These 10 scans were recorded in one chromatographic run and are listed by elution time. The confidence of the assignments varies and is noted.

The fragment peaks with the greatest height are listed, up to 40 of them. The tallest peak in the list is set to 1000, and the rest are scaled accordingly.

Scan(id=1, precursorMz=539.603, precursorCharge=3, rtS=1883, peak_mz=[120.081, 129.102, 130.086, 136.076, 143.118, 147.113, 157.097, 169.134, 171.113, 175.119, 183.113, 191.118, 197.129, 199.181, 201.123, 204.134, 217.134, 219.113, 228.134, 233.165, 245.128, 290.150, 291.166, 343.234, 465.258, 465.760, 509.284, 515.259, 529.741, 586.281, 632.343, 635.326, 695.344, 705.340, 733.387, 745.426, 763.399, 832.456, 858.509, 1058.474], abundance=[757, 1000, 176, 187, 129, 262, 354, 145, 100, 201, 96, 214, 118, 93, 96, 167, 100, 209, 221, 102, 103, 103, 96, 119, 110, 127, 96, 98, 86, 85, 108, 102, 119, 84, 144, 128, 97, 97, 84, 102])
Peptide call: GVAAFLSEHAD[Carbamidomethyl]DLSK (confidence 0.15) / GVAAFLSEHADD[Carbamidomethyl]LSK (confidence 0.15)
Localization is not certain.
Marked peaks for the leading candidate: 147.113 is y_1; 705.340 is y_6; 1058.474 is y_9; 529.741 is y_9++; 586.281 is y_10++; 157.097 is b_2; 228.134 is b_3; 130.086 is y_1-NH3; 129.102 is a_2; 143.118 is int(VA-CO); 171.113 is int(VA); 183.113 is int(LS-H2O); 191.118 is int(AF-CO); 201.123 is int(LS); 219.113 is int(AF); 290.150 is int(AAF); 120.081 is imm(F)

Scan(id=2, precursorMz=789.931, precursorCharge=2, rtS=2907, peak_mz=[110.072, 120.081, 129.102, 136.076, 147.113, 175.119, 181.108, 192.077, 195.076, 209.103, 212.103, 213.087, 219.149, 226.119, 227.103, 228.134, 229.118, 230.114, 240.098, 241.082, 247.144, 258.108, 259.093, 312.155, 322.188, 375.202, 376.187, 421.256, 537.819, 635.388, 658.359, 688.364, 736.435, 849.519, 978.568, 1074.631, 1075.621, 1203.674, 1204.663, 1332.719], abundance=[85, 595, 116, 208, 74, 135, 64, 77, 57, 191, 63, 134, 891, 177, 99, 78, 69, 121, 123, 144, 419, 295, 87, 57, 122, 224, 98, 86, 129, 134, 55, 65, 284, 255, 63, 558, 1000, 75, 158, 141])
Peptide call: FVQ[Deamidated]EPQLTTLVFR (confidence 0.80) / FVQEPQ[Deamidated]LTTLVFR (confidence 0.15)
Localization is not certain.
Marked peaks for the leading candidate: 175.119 is y_1; 322.188 is y_2; 421.256 is y_3; 635.388 is y_5; 736.435 is y_6; 849.519 is y_7; 1074.631 is y_9; 537.819 is y_9++; 1203.674 is y_10; 1332.719 is y_11; 247.144 is b_2; 376.187 is b_3; 219.149 is a_2; 226.119 is int(PQ); 227.103 is int(EP); 229.118 is int(VQ[Deamidated]); 241.082 is int(Q[Deamidated]E-H2O); 259.093 is int(Q[Deamidated]E); 120.081 is imm(F)

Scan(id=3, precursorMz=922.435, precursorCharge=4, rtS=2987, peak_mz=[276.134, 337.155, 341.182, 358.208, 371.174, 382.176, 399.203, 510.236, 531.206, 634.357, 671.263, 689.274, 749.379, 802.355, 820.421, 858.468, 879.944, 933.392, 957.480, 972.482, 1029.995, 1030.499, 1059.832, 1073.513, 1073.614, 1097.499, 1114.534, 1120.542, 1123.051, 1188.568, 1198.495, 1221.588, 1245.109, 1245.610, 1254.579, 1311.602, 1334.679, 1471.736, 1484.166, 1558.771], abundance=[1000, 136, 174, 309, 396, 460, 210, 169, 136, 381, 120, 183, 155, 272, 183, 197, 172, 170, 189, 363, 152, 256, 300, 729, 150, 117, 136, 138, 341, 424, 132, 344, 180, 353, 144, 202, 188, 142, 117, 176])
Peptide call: SFFQPLC[Carbamidomethyl]C[Carbamidomethyl]SALMVSN[Deamidated]GQSLSHLTYHADYLNPK (confidence 0.98)
Marked peaks: 358.208 is y_3; 634.357 is y_5; 749.379 is y_6; 820.421 is y_7; 957.480 is y_8; 1120.542 is y_9; 1221.588 is y_10; 1334.679 is y_11; 1471.736 is y_12; 1558.771 is y_13; 879.944 is y_15++; 972.482 is y_17++; 1029.995 is y_18++; 1073.513 is y_19++; 1123.051 is y_20++; 1188.568 is y_21++; 1245.109 is y_22++; 1484.166 is y_26++; 1059.832 is y_28+++; 382.176 is b_3; 510.236 is b_4; 1198.495 is b_10; 341.182 is y_3-NH3; 1114.534 is y_20-NH3++; 276.134 is int(FQ); 371.174 is int(PLC[Carbamidomethyl]); 531.206 is int(PLC[Carbamidomethyl]C[Carbamidomethyl]); 689.274 is int(PLC[Carbamidomethyl]C[Carbamidomethyl]SA); 1030.499 is y_18++ 13C; 1245.610 is y_22++ 13C

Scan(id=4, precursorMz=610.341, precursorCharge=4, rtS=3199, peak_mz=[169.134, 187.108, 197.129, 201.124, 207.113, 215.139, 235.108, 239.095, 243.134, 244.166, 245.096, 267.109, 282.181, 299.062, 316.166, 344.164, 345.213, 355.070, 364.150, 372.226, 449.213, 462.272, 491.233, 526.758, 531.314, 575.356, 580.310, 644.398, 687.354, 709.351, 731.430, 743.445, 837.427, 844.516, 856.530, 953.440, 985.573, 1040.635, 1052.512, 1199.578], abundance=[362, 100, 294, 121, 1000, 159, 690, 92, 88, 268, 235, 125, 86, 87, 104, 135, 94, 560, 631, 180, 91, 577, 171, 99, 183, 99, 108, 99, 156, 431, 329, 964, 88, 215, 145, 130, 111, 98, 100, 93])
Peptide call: HEVTLEPM[Oxidation]VFPVPVISISVTPK at M+3 (confidence 0.99)
Marked peaks: 244.166 is y_2; 345.213 is y_3; 531.314 is y_5; 644.398 is y_6; 731.430 is y_7; 844.516 is y_8; 1040.635 is y_10; 267.109 is b_2; 580.310 is b_5; 709.351 is b_6; 953.440 is b_8; 1052.512 is b_9; 526.758 is b_9++; 1199.578 is b_10; 449.213 is b_4-H2O; 344.164 is int(PM[Oxidation]V); 491.233 is int(PM[Oxidation]VF); 687.354 is int(PM[Oxidation]VFPV)

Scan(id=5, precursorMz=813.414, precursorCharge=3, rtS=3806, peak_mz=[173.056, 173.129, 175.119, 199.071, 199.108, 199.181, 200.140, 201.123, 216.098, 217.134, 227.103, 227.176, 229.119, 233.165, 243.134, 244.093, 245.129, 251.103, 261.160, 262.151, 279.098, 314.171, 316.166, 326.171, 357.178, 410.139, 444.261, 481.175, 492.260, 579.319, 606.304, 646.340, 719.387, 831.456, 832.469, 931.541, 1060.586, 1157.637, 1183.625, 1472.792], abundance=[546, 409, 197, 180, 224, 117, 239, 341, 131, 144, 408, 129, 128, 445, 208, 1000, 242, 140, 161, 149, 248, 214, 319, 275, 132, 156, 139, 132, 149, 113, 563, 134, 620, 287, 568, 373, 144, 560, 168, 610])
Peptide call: DGAIDYMAKPFAPEVLLNMVSR at M+1 (confidence 0.99)
Marked peaks: 175.119 is y_1; 262.151 is y_2; 492.260 is y_4; 606.304 is y_5; 719.387 is y_6; 832.469 is y_7; 931.541 is y_8; 1060.586 is y_9; 1157.637 is y_10; 579.319 is y_10++; 1472.792 is y_13; 173.056 is b_2; 244.093 is b_3; 357.178 is b_4; 216.098 is a_3; 199.108 is int(PE-CO); 199.181 is int(LL-CO); 200.140 is int(AK); 201.123 is int(ID-CO); 217.134 is int(PF-CO); 227.103 is int(PE); 227.176 is int(LL); 229.119 is int(ID); 245.129 is int(PF); 251.103 is int(DY-CO); 279.098 is int(DY); 316.166 is int(PFA); 326.171 is int(PEV); 410.139 is int(DYM); 444.261 is int(AKPF); 481.175 is int(DYMA)

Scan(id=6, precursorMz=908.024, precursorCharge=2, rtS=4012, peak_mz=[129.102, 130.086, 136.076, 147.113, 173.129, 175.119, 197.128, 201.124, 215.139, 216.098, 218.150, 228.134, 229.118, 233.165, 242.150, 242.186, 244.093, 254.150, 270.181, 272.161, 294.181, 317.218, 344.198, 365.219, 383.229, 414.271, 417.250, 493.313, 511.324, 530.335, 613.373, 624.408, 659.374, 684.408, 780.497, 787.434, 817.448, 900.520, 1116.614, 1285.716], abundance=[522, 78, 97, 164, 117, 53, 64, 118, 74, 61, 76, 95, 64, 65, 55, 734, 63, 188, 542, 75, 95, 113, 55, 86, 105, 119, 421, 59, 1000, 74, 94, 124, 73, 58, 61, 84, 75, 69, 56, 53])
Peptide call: [Carbamidomethyl]-VIFLTADAFGVLPPVAK (confidence 0.75)
Marked peaks: 147.113 is y_1; 218.150 is y_2; 317.218 is y_3; 414.271 is y_4; 511.324 is y_5; 624.408 is y_6; 780.497 is y_8; 1285.716 is y_13; 270.181 is b_2; 417.250 is b_3; 530.335 is b_4; 817.448 is b_7; 130.086 is y_1-NH3; 201.124 is y_2-NH3; 613.373 is b_5-H2O; 684.408 is b_6-H2O; 129.102 is a_1; 242.186 is a_2; 197.128 is int(PV); 215.139 is int(LT); 294.181 is int(PPV); 365.219 is int(PPVA)

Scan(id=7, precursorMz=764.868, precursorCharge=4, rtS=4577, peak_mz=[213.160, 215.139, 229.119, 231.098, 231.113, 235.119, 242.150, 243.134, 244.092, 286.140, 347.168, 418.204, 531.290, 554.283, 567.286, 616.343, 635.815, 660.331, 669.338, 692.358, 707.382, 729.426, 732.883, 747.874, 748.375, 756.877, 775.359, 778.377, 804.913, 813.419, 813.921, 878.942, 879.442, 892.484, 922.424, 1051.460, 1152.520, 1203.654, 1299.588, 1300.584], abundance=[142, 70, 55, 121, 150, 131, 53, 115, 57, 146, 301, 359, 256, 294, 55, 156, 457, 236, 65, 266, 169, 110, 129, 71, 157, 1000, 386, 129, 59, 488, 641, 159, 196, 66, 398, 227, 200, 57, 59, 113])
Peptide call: HPERPYVLDYIELMFTEFDELAGDR at M+1 (confidence 0.99)
Marked peaks: 347.168 is y_3; 418.204 is y_4; 531.290 is y_5; 660.331 is y_6; 775.359 is y_7; 922.424 is y_8; 1051.460 is y_9; 1152.520 is y_10; 1299.588 is y_11; 235.119 is b_2; 879.442 is b_7; 554.283 is b_9++; 635.815 is b_10++; 692.358 is b_11++; 756.877 is b_12++; 813.419 is b_13++; 878.942 is b_14++; 747.874 is b_12-H2O++; 804.913 is b_13-NH3++; 213.160 is int(VL); 215.139 is int(IE-CO); 229.119 is int(LD); 231.098 is int(TE); 242.150 is int(LAG); 243.134 is int(IE); 244.092 is int(AGD); 748.375 is b_12-H2O++ 13C; 813.921 is b_13++ 13C; 1300.584 is y_11 13C

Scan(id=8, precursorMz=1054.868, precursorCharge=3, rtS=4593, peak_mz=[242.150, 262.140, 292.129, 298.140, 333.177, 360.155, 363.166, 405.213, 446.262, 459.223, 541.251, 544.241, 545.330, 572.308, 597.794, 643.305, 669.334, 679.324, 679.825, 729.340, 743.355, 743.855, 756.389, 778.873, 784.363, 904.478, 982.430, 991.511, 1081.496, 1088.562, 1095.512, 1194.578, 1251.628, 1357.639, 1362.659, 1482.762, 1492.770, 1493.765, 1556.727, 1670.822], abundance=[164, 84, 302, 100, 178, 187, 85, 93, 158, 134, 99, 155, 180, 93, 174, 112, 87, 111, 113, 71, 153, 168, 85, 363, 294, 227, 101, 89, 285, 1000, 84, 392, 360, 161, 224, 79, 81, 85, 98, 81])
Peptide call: VGDLHFDPAELYQALLQYPSPFDVIADK at M+1 (confidence 0.99)
Marked peaks: 262.140 is y_2; 333.177 is y_3; 446.262 is y_4; 545.330 is y_5; 904.478 is y_8; 991.511 is y_9; 1088.562 is y_10; 1251.628 is y_11; 1492.770 is y_13; 669.334 is b_6; 784.363 is b_7; 1081.496 is b_10; 541.251 is b_10++; 1194.578 is b_11; 597.794 is b_11++; 1357.639 is b_12; 679.324 is b_12++; 743.355 is b_13++; 1556.727 is b_14; 778.873 is b_14++; 1362.659 is y_12-NH3; 242.150 is int(LQ); 292.129 is int(YQ); 298.140 is int(PAE); 360.155 is int(FDP); 363.166 is int(YQA); 405.213 is int(LYQ); 459.223 is int(PFDV); 544.241 is int(PSPFD); 572.308 is int(PFDVI); 643.305 is int(PSPFDV); 679.825 is b_12++ 13C; 743.855 is b_13++ 13C; 1493.765 is y_13 13C

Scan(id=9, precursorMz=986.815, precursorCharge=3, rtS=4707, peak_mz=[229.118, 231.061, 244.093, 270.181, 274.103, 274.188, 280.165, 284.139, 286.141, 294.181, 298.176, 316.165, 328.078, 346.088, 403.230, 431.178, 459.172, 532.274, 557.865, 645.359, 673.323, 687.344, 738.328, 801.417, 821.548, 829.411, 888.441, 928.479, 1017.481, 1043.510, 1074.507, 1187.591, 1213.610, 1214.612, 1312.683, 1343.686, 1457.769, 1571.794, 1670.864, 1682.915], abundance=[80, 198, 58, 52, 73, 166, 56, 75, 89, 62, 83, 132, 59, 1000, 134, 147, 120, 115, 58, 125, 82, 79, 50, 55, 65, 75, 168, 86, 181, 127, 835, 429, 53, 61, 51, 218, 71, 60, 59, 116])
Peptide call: DDDIPSLIM[Oxidation]DGVVDLGVIGENELEEVR at M+1 (confidence 0.99)
Marked peaks: 274.188 is y_2; 403.230 is y_3; 532.274 is y_4; 645.359 is y_5; 888.441 is y_7; 1017.481 is y_8; 1074.507 is y_9; 1187.591 is y_10; 1343.686 is y_12; 1571.794 is y_14; 1670.864 is y_15; 231.061 is b_2; 346.088 is b_3; 459.172 is b_4; 328.078 is b_3-H2O; 738.328 is b_7-H2O; 431.178 is a_4; 229.118 is int(DI); 244.093 is int(EN); 270.181 is int(LGV); 280.165 is int(IPS-H2O); 286.141 is int(DLG); 298.176 is int(IPS); 673.323 is int(PSLIM[Oxidation]D)

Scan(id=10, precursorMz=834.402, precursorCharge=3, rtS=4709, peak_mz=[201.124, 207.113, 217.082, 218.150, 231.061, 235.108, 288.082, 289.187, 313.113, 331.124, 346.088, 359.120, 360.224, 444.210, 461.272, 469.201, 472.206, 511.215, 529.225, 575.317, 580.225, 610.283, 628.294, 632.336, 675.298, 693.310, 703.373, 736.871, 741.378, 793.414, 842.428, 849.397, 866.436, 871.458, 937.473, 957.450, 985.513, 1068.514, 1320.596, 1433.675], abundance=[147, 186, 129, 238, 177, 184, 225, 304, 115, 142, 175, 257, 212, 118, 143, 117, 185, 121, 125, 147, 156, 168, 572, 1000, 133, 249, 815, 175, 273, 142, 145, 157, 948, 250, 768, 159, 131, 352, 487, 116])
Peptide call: N[Deamidated]DGALGVITDFTDIMAYAGNTAAAK (confidence 0.99)
Marked peaks: 218.150 is y_2; 289.187 is y_3; 360.224 is y_4; 461.272 is y_5; 575.317 is y_6; 632.336 is y_7; 703.373 is y_8; 866.436 is y_9; 937.473 is y_10; 1068.514 is y_11; 231.061 is b_2; 288.082 is b_3; 359.120 is b_4; 472.206 is b_5; 529.225 is b_6; 628.294 is b_7; 741.378 is b_8; 842.428 is b_9; 957.450 is b_10; 1320.596 is b_13; 1433.675 is b_14; 201.124 is y_2-NH3; 511.215 is b_6-H2O; 610.283 is b_7-H2O; 331.124 is a_4; 444.210 is a_5; 207.113 is int(AY-CO); 217.082 is int(TD); 235.108 is int(AY)

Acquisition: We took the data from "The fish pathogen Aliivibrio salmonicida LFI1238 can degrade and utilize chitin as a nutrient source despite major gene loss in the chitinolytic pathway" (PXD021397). organism=Aliivibrio salmonicida LFI1238. Sample details: strain: LFI1238; medium: minimal medium with 1% beta-chitin as sole carbon source; time: mid-exponential phase. Enzymatic digestion was performed using trypsin. The spectra come from Q Exactive, and fragmentation was by HCD.